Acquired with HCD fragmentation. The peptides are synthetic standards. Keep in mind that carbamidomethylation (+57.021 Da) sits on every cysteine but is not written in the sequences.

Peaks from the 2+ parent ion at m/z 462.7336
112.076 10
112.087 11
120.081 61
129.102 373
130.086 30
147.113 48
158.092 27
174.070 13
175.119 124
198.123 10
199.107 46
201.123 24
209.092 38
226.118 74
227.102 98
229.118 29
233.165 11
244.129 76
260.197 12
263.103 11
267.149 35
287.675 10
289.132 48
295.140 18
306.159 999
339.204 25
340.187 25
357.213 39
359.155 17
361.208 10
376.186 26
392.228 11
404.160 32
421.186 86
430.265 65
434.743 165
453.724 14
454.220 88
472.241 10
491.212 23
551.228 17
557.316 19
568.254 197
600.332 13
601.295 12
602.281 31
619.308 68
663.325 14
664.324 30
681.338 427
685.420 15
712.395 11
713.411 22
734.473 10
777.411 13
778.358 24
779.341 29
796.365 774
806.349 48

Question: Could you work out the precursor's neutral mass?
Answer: Neutral mass: 923.453 Da; formula: (m/z − 1.00728) × 2.

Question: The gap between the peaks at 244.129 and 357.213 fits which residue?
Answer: Observed difference: 113.084. Matching residue: leucine or isoleucine (L/I). Residue mass: 113.084.

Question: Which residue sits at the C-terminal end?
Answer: Arginine, i.e. R.

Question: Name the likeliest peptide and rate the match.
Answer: KDLFDMR
Est. probability: 0.99
Also possible: none

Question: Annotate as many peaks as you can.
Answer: y2 306.16, y6 796.37, y5 681.34, y4 568.25, y1 175.12, b2-NH3 227.10, precursor-NH3^2 454.22, y3 421.19, b2 244.13, b2-H2O 226.12, b5 619.31, imm F 120.08, y2-NH3 289.13, b3 357.21, y3-NH3 404.16, b5-NH3 602.28, internal-DL 229.12, y6-NH3 779.34, y1-NH3 158.09, internal-DLF 376.19, b3-NH3 340.19, b3-H2O 339.20, internal-DL-CO 201.12, y6-H2O 778.36, internal-DLFD 491.21, y4-NH3 551.23, y5-H2O 663.33, precursor-H2O^2 453.72, b5-H2O 601.30, imm R-NH3 112.09, internal-FD 263.10

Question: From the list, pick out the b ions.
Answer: b2, b3 and b5.

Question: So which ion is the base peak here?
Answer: For m/z 306.159, the assignment is y2: the last 2 residues (MR), charge 1+.

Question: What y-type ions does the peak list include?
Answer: y1, y2, y3, y4, y5 and y6.

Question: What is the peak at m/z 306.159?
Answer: Ion: y2. m/z: 306.159. Corresponds to the last 2 residues (MR), charge 1+.